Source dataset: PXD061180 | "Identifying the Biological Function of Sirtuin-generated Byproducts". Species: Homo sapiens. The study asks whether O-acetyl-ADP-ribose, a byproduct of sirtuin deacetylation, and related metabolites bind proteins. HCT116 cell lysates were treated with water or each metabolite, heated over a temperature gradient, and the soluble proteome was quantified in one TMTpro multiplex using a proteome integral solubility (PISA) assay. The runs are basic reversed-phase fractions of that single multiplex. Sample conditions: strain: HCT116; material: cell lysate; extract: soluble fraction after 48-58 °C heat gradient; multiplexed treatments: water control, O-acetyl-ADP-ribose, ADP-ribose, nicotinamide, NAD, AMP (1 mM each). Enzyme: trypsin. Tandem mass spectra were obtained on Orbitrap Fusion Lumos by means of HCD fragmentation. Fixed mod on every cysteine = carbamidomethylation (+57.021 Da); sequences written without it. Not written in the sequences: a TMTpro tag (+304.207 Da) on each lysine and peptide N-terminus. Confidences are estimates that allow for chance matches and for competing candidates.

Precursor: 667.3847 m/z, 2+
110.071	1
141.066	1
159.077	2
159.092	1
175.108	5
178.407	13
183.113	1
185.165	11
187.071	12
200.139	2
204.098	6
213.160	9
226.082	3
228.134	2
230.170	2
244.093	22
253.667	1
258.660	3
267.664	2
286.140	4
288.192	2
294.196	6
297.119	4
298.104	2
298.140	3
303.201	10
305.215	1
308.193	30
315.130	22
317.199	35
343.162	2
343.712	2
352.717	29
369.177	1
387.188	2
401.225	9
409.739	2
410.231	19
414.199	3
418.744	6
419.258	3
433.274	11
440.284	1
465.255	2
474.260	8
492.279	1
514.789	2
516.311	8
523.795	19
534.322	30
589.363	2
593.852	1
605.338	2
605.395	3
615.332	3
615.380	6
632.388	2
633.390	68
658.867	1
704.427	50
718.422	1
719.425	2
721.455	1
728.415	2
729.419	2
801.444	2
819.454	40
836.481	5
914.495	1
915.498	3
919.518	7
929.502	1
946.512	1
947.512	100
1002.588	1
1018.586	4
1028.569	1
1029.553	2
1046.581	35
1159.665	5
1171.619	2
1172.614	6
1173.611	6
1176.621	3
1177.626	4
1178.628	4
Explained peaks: [(159.077, "int AD-CO"), (175.108, "y2"), (185.165, "int VL-CO"), (187.071, "int AD"), (200.139, "int QV-CO"), (213.160, "int VL"), (228.134, "int QV"), (244.093, "int DQ"), (286.140, "int VAD"), (288.192, "y3"), (305.215, "intact tag"), (315.130, "int ADQ"), (343.162, "int DQV"), (387.188, "int TVAD"), (414.199, "int VADQ"), (433.274, "b1"), (440.284, "int QVLV"), (516.311, "b2-H2O"), (534.322, "b2"), (605.395, "a3"), (615.380, "b3-H2O"), (633.390, "b3"), (704.427, "b4"), (801.444, "b5-H2O"), (819.454, "b5"), (919.518, "a6"), (929.502, "b6-H2O"), (947.512, "b6"), (1018.586, "a7"), (1028.569, "b7-H2O"), (1029.553, "b7-NH3"), (1046.581, "b7"), (1159.665, "b8")]
Proposed peptides:
1. QTVADQVLVG, very high, 99%
Molecular formula: C52[13C]7H101N13[15N]2O19; Theoretical neutral mass: 1332.7574 Da; Precursor mass error: -1.9 ppm; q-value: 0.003; From protein: Eukaryotic translation initiation factor 6 (EIF6, P56537); Protein positions: 140-149; Protein's organism: Homo sapiens; Observed mass: 1332.755 Da; Termini: one end was not made by the enzyme